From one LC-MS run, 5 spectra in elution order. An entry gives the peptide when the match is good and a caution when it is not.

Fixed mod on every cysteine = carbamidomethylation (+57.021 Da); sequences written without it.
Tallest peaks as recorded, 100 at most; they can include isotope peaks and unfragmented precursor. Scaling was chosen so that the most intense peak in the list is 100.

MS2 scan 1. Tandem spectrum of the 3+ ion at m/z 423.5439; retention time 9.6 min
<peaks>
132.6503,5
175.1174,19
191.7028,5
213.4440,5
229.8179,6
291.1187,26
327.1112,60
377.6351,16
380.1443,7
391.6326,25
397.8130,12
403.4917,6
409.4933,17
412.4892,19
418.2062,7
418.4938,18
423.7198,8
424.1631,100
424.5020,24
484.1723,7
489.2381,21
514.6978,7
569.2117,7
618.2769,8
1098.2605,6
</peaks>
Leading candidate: no peptide assigned

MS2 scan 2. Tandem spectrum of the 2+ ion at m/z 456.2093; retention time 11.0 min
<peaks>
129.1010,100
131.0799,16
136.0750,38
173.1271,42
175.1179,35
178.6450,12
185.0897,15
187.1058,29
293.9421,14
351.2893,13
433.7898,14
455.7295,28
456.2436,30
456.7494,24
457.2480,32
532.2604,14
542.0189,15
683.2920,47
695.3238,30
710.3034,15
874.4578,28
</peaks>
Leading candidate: no peptide assigned

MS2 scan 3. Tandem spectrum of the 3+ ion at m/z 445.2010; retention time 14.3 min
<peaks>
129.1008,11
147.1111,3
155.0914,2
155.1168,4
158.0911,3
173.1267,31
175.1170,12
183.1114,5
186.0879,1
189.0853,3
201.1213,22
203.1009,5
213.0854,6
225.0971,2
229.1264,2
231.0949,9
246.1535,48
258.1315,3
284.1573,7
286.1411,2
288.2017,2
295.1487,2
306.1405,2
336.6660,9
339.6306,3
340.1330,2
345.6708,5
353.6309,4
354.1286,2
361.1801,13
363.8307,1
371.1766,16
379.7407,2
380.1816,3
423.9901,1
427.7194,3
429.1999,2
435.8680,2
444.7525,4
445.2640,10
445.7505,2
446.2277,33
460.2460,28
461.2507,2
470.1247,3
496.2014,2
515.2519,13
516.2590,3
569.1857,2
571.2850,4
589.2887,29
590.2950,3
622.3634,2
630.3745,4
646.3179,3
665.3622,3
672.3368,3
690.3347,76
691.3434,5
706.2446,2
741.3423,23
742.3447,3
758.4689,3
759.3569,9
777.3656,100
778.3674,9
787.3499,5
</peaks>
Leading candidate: no confident match

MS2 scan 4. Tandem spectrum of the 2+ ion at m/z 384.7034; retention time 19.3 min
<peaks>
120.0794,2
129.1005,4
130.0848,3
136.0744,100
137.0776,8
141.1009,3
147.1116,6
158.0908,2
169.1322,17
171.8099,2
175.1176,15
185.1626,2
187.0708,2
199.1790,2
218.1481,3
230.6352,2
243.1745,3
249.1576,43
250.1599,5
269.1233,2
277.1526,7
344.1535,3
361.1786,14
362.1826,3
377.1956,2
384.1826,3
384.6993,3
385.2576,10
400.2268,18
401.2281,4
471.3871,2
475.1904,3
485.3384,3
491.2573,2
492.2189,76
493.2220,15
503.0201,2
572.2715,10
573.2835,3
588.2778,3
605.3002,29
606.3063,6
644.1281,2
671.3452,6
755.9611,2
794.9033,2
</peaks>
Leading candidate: unassigned

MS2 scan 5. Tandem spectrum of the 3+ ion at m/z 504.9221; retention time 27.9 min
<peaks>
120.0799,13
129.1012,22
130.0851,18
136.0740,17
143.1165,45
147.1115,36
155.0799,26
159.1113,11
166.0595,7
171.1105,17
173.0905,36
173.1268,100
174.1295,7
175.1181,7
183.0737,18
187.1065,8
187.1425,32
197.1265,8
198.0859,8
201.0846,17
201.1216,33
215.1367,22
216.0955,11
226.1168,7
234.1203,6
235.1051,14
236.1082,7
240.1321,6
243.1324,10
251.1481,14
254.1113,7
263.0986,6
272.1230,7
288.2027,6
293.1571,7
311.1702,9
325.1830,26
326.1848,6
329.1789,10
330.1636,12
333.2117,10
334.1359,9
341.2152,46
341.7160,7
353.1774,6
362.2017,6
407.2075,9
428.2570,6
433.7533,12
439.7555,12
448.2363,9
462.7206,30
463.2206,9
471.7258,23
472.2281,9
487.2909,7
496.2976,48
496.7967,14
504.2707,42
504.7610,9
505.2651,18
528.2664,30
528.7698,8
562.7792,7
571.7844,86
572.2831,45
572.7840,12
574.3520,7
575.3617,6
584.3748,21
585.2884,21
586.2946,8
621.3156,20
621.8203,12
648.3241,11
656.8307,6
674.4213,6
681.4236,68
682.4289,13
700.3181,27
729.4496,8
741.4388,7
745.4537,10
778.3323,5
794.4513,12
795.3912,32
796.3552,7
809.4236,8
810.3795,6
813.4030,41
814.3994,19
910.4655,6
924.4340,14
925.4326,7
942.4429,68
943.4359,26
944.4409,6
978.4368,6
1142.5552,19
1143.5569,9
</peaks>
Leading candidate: no peptide assigned

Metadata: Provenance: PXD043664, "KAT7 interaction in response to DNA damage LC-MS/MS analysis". The specimen is from Homo sapiens. The study asks which proteins bind the acetyltransferase KAT7 when cells face DNA damage. HCT116 cells were left untreated or treated with etoposide, and KAT7 with its partners was immunoprecipitated with a KAT7-specific antibody and analysed by LC-MS/MS. HCT116 treated with or without etoposide (40 µM, 8 h); KAT7 immunoprecipitated with a specific antibody, gel electrophoresis, digestion; EASY-nLC 1000 nanoLC, NSI, data-dependent MS/MS on Orbitrap; PSM FDR 1%. Experimental condition: strain: HCT116; material: cells, KAT7 immunoprecipitate; extract: anti-KAT7 immunoprecipitation. Peptides were produced with trypsin as the protease. Instrument: Orbitrap Exploris 480, HCD.